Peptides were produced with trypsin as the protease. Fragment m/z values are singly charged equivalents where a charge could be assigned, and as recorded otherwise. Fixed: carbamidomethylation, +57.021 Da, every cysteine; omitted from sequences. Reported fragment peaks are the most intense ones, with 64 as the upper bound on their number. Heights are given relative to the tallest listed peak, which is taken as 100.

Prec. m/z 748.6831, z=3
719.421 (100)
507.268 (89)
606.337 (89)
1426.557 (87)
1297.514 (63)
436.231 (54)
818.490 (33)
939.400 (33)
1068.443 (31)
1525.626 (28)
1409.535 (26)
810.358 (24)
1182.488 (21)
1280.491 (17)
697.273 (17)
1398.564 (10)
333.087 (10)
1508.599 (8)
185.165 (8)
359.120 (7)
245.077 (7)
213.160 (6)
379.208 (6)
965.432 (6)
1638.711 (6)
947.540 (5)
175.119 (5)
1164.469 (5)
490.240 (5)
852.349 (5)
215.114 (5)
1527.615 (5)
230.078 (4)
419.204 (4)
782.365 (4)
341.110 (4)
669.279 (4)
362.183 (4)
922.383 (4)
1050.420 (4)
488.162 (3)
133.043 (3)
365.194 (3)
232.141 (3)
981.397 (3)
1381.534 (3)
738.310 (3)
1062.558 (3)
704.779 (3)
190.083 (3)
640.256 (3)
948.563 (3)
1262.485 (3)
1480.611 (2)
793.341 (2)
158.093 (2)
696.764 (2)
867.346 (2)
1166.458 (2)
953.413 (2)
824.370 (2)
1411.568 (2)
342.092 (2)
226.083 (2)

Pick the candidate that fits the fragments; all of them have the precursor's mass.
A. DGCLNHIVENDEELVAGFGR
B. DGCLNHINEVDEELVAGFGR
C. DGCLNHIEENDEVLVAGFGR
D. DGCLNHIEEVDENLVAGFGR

C, DGCLNHIEENDEVLVAGFGR. How many b and y ions match? 12 for A, 12 for B, 20 for C and 15 for D.

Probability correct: 99%
Peak annotations: {"y1": 175.119, "y2": 232.141, "y3": 379.208, "y4": 436.231, "y5": 507.268, "y6": 606.337, "y7": 719.421, "y8": 818.490, "y9": 947.540, "y10": 1062.558, "b3": 333.087, "b6": 697.273, "b7": 810.358, "b8": 939.400, "b9": 1068.443, "b10": 1182.488, "b11": 1297.514, "b12": 1426.557, "b13": 1525.626, "b14": 1638.711, "y1-NH3": 158.093, "y2-NH3": 215.114, "y3-NH3": 362.183, "y4-NH3": 419.204, "y5-NH3": 490.240, "b10-H2O": 1164.469, "b11-NH3": 1280.491, "b11-H2O^2+": 640.256, "b12-NH3": 1409.535, "b12-H2O^2+": 704.779, "b13-NH3": 1508.599, "a6": 669.279, "a7": 782.365, "a12": 1398.564, "internal VL-CO": 185.165, "internal VL": 213.160, "internal ND": 230.078, "internal DE": 245.077, "internal END-H2O": 341.110, "internal END": 359.120, "internal LNH": 365.194, "internal EEND": 488.162, "immonium C(cam)": 133.043}